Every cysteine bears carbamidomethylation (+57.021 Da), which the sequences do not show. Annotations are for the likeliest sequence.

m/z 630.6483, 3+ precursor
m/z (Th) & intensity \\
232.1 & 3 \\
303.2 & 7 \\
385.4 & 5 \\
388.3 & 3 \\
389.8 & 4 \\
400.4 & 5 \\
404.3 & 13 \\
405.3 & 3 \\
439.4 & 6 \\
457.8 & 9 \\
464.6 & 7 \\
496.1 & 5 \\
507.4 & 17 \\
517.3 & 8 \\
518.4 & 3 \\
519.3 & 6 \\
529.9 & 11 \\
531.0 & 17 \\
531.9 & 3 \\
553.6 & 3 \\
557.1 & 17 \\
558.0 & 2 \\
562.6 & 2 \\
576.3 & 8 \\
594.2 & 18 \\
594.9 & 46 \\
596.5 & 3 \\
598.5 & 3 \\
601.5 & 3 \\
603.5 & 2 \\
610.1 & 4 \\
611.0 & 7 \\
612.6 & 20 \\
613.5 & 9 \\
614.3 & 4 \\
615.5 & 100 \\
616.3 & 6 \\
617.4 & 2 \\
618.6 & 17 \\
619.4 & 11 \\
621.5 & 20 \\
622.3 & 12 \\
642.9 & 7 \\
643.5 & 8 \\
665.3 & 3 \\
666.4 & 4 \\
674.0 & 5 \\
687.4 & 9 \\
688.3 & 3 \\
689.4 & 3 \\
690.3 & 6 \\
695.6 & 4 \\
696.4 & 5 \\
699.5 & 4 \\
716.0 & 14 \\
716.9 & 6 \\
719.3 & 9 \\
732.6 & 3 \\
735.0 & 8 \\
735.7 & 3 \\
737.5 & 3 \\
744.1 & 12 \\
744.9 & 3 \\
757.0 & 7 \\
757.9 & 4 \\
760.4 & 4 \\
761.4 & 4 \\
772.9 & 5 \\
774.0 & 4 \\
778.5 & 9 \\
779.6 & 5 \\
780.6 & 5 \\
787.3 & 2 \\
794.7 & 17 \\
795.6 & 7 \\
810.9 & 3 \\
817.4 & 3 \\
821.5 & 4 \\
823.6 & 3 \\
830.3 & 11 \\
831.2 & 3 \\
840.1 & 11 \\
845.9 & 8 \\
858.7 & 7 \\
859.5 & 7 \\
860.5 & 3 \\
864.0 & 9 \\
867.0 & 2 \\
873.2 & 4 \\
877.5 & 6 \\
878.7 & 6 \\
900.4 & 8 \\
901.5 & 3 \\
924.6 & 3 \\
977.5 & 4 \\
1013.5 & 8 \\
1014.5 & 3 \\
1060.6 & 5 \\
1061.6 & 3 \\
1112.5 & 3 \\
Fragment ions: [(232.1, "y2"), (303.2, "y3"), (404.3, "y4"), (405.3, "y4 iso1"), (507.4, "b9^2"), (517.3, "y5"), (518.4, "y5 iso1"), (557.1, "b10^2"), (618.6, "y6"), (687.4, "b12^2"), (690.3, "b6"), (716.0, "y13^2"), (744.1, "b13^2"), (778.5, "y7"), (779.6, "y7 iso1"), (787.3, "b7"), (794.7, "b14^2"), (830.3, "b15^2"), (877.5, "y8"), (900.4, "b8"), (901.5, "b8 iso1"), (1013.5, "b9"), (1014.5, "b9 iso1"), (1112.5, "b10")]
Match: SDEKDDPIIVCTLTAGR [near certain, 99%]
Modifications: only the fixed ones; Formula: C78H132N22O30S; Calculated monoisotopic mass: 1888.9200 Da; Cleavages seen: 11 of 16; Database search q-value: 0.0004; Source protein: FK506-binding protein (CHLRE_14g616100v5, A0A2K3CXM5); Residues: 48-64; Species: Chlamydomonas reinhardtii; Precursor neutral mass: 1888.923 Da; Order not shown by the fragments: S1-K4, G16-R17

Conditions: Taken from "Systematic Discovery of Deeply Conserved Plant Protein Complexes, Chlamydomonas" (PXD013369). Material from Chlamydomonas reinhardtii was analysed. Recorded for this sample: run type: fraction series; strain: UTEX 2337 (cell wall-less); material: whole cells; extract: nuclear extract (CelLytic PN kit); method: size exclusion fractionation (BioSep-SEC-s4000), Orbitrap Fusion; fraction: 27. enzyme=trypsin. Expect fragment mass errors of up to 0.5 m/z.